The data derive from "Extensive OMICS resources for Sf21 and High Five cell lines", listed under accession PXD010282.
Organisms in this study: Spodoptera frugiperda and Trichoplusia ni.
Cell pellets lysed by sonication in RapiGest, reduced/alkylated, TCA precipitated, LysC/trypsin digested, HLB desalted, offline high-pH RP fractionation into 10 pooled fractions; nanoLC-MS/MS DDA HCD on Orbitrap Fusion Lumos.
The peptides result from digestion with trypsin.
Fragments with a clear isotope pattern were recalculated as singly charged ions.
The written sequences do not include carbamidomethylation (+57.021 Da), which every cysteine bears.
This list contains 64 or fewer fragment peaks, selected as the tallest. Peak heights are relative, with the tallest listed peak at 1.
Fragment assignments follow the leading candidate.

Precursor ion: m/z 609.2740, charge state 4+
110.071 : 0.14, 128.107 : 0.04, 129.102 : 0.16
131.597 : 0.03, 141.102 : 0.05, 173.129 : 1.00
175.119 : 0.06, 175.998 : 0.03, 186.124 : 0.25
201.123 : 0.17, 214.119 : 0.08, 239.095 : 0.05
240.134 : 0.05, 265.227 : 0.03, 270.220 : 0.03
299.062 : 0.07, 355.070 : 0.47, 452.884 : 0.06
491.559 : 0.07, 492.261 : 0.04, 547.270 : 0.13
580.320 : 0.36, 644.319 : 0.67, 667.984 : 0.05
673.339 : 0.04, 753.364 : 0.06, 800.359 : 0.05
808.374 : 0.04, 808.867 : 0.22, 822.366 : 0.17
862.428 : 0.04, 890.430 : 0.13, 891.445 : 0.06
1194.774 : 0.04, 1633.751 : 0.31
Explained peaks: 175.119 y1 | 547.270 y4 | 644.319 y5 | 753.364 b7 | 890.430 b8 | 491.559 b14+++ | 822.366 b17++ | 580.320 y5-CH4SO | 862.428 a8 | 110.071 imm(H)
Rank 1: GRENAPQHPENQGGGGGM(ox)PPM(ox)QR
P(correct): 0.90
Chemical formula: C96H152N36O35S2 | Precursor error: +0.3 ppm | Explained intensity: 35% | Bonds covered: 7 of 22 | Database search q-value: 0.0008 | From protein: Far upstream element-binding protein 3 isoform X1 (LOC118277075, A0A9R0ERN0) | Position in protein: 172-194 | Species: Spodoptera frugiperda | Precursor neutral mass: 2433.067 Da | Stretches of unproven order: G1-Q7, P9-G14, P20-Q22